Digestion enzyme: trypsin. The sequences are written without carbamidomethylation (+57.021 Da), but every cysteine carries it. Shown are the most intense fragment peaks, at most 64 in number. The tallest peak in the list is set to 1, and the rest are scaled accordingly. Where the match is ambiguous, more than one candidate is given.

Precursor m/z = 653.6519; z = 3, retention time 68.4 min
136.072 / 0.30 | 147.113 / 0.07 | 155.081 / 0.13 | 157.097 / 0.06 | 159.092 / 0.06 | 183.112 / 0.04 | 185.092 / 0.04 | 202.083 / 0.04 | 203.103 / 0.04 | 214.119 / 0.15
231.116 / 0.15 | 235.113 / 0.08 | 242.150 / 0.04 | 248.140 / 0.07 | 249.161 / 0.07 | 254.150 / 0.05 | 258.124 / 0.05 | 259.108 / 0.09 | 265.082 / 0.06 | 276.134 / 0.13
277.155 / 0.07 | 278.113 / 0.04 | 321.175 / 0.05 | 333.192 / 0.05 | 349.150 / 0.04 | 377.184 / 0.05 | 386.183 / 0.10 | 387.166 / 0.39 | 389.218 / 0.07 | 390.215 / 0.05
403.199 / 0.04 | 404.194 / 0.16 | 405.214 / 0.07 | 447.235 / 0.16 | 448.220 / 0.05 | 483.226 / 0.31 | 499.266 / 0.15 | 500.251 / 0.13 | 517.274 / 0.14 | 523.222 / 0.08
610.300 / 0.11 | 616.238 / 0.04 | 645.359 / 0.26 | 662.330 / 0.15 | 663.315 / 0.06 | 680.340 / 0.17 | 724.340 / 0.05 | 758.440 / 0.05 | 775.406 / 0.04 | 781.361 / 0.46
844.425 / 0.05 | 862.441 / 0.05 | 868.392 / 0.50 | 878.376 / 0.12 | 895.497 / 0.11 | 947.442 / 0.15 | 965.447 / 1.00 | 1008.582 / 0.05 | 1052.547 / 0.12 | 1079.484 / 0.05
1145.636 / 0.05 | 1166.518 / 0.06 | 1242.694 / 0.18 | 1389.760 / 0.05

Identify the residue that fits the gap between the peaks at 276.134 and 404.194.
Observed difference: 128.060. Matching residue: glutamine (Q). Residue mass: 128.059.

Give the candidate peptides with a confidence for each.
1. QFQLYLSNPSGNYGGWK (99%)

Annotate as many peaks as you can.
147.113: y1+, 157.097: PS-CO internal, 159.092: imm W, 185.092: PS internal, 202.083: SN internal, 242.150: QL internal, 248.140: a2+, 249.161: LY-CO internal, 258.124: b2-H2O+, 259.108: b2-NH3+, 276.134: b2+, 277.155: LY internal, 278.113: NY internal, 333.192: y2+, 386.183: b3-H2O+, 387.166: b3-NH3+, 389.218: FQL internal, 390.215: y3+, 404.194: b3+, 405.214: QLY internal, 447.235: y4+, 483.226: y9++, 499.266: b4-H2O+, 500.251: b4-NH3+, 517.274: b4+, 610.300: y5+, 662.330: b5-H2O+, 663.315: b5-NH3+, 680.340: b5+, 724.340: y6+, 775.406: b6-H2O+, 781.361: y7+, 862.441: b7-H2O+, 868.392: y8+, 947.442: y9-H2O+, 965.447: y9+, 1079.484: y10+, 1166.518: y11+

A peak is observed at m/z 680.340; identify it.
The ion at m/z 680.340 is b5+, corresponding to the first 5 residues (QFQLY), charge 1+.